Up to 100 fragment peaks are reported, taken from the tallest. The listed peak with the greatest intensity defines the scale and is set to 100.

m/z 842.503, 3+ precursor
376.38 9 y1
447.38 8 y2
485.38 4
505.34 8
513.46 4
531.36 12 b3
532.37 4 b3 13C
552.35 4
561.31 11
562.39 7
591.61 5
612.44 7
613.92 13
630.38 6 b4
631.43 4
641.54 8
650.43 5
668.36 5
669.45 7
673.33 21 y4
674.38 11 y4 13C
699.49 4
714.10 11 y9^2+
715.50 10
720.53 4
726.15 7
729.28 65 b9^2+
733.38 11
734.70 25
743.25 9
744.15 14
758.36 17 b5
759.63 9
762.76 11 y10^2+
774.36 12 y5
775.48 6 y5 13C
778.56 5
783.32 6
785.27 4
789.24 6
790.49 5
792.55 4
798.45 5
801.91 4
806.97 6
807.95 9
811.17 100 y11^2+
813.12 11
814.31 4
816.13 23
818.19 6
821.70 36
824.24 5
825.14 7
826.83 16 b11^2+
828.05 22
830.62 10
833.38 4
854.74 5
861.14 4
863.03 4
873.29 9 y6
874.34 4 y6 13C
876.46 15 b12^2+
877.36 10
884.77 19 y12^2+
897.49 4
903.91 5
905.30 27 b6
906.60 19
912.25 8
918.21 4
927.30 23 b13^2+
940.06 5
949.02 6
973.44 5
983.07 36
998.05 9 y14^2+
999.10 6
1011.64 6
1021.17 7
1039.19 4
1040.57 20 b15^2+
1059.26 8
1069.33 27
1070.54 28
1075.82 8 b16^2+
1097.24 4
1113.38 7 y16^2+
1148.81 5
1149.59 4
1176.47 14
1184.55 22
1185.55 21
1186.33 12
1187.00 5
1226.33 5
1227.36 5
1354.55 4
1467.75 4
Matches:
* [TMT6plex]-ATEVQFPPK[TMT6plex]PVVTPEAK[TMT6plex] | almost certain, 99%
PTMs: a TMT 6/10/11-plex tag on the N-terminus, a TMT 6/10/11-plex tag on K9 and a TMT 6/10/11-plex tag on K17
Explained intensity: 40%
Cleavages seen: 13 of 16
Protein match: Serine/threonine-protein kinase tousled-like 2 (TLK2, Q86UE8)
Species: Homo sapiens
Measured neutral mass: 2524.487 Da
Order not fixed by the main ion series: T2-E3, P10-V11, P14-E15

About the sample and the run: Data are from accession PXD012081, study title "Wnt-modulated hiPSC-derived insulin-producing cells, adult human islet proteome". The sample originates from Homo sapiens. Recorded for this sample: run type: fraction series; material: hiPSC-derived pancreatic endocrine cells and adult pancreatic islets (mixed in TMT pool); extract: basic pH reversed-phase peptide fraction. The proteins underwent trypsin digestion. The instrument in this experiment was Orbitrap Fusion; ions were fragmented by CID. MS2 resolution: low (0.5 m/z tolerance).